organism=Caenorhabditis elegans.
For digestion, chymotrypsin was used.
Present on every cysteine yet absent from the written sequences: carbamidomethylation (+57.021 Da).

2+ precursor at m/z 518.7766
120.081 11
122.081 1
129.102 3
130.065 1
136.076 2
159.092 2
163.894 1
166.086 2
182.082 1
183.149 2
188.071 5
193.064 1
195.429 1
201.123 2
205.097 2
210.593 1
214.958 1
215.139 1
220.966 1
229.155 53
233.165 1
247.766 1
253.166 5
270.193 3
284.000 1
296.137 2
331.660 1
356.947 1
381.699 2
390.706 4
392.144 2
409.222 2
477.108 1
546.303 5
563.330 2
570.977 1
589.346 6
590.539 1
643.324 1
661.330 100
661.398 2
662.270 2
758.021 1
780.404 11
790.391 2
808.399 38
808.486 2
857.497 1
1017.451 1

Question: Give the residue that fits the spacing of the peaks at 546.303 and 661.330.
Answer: The peaks are 115.027 apart, matching aspartate (D) with residue mass 115.027.

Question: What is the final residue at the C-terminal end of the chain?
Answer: Leucine or isoleucine, L/I.

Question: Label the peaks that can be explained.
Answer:
  120.08 imm F
  229.16 y2
  253.17 b2-NH3
  270.19 b2
  392.14 FED internal
  546.30 b4
  643.32 b5-H2O
  661.33 b5
  780.40 a6
  790.39 b6-H2O
  808.40 b6

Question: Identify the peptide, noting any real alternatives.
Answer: LRFEDFPL (90%)

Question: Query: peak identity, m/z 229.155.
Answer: m/z 229.155 is y2: the last 2 residues (PL), charge 1+.

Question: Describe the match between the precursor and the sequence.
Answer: From the calculated m/z, 518.7767, an error of -0.3 ppm follows.

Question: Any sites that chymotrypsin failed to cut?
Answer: The enzyme failed to cut after L1 and F3, giving a count of 2.

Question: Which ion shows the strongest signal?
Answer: The peak at m/z 661.330 is assigned to b5, which represents the first 5 residues (LRFED), charge 1+.